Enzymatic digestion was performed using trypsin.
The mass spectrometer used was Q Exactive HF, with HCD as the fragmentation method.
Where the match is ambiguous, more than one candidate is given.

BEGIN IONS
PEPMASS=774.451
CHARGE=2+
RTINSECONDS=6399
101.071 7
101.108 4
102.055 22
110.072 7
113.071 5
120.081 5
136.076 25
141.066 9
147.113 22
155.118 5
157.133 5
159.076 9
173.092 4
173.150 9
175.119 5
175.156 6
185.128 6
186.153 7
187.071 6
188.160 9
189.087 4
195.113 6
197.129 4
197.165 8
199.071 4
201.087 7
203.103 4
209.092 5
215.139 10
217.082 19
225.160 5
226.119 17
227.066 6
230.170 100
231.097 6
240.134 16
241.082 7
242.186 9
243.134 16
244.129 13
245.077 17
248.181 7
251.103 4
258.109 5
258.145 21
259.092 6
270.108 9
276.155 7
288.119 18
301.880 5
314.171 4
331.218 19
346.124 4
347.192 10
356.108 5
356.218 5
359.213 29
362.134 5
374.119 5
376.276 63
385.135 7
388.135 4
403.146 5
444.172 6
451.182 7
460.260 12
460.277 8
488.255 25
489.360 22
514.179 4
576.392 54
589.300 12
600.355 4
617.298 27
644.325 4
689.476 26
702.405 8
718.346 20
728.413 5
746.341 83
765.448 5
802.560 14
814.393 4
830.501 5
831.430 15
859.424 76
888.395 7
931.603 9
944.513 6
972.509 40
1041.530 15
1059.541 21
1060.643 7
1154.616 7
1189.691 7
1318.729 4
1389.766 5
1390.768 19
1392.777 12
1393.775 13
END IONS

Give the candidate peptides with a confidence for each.
[TMT6plex]-EEEELISLK[TMT6plex]
Confidence: almost certain, 99%

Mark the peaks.
102.06 (immonium E), 215.14 (int. EL-CO), 230.17 (whole tag), 231.10 (int. EE-CO), 241.08 (int. EE-H2O), 243.13 (int. EL), 259.09 (int. EE), 331.22 (a1), 356.22 (int. ELI), 359.21 (b1), 376.28 (y1), 388.14 (int. EEE), 460.26 (a2), 488.26 (b2), 489.36 (y2), 576.39 (y3), 589.30 (a3), 617.30 (b3), 689.48 (y4), 718.35 (a4), 746.34 (b4), 765.45 (p-H2O^2), 802.56 (y5), 831.43 (a5), 859.42 (b5), 931.60 (y6), 944.51 (a6), 972.51 (b6), 1041.53 (b7-H2O), 1059.54 (b7), 1060.64 (y7), 1154.62 (b8-H2O), 1189.69 (y8)

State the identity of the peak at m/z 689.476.
m/z 689.476 is labelled y4, which refers to the last 4 residues (ISLK), charge 1+.

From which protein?
Troponin T, cardiac muscle (Tnnt2, P50752), residues 129 to 137.

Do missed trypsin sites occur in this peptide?
No.

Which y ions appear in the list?
y1, y2, y3, y4, y5, y6, y7 and y8.